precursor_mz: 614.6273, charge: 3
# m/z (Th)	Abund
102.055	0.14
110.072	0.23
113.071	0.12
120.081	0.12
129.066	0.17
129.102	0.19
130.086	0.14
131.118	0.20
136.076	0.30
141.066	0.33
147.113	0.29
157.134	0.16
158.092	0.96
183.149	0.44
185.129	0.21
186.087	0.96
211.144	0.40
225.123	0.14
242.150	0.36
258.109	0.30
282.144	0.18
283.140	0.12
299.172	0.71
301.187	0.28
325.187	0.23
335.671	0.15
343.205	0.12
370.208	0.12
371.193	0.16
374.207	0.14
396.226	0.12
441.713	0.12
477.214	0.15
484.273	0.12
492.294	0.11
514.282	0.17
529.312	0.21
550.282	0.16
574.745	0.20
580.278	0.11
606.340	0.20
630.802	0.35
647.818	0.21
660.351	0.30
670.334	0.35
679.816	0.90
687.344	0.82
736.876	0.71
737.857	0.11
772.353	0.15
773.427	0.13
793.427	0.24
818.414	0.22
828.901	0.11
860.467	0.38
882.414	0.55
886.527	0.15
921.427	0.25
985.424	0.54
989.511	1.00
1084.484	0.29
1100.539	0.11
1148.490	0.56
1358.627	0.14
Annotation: 129.10 -> y1-H2O; 130.09 -> y1-NH3; 136.08 -> imm Y; 147.11 -> y1; 157.13 -> int. AL-CO; 158.09 -> a2; 183.15 -> int. PL-CO; 185.13 -> int. AL; 186.09 -> b2; 211.14 -> int. PL; 282.14 -> b3-NH3; 283.14 -> int. ANP; 299.17 -> b3; 325.19 -> int. NPL; 335.67 -> y5 2+; 370.21 -> b4; 374.21 -> int. PLY; 396.23 -> int. LANP; 441.71 -> y7 2+; 477.21 -> int. PLYC; 574.75 -> y9 2+; 606.34 -> y5-CH4SO; 647.82 -> y11-CH4SO 2+; 670.33 -> y5; 679.82 -> y11 2+; 772.35 -> y13 2+; 818.41 -> y7-CH4SO; 828.90 -> y14 2+; 882.41 -> y7; 921.43 -> y8-CH4SO; 985.42 -> y8; 1084.48 -> y9-CH4SO; 1148.49 -> y9; 1358.63 -> y11
Top hit: NALANPLYCPDYRM(ox)GK, 99%
Chemical formula: C80H124N22O24S2
Precursor error: +0.0 ppm
Cleavages seen: 9 of 15
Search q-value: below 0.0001
Protein match: Cytochrome b-c1 complex subunit 2, mitochondrial (Uqcrc2, Q9DB77)
Position in protein: 184-199
Taxon: Mus musculus
Precursor neutral mass: 1840.860 Da

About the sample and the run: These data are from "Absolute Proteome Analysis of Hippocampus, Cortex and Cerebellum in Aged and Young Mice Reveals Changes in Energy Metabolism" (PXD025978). This sample is of Mus musculus origin. The protease used was trypsin. Fragmentation was carried out by HCD, with Q Exactive HF as the instrument.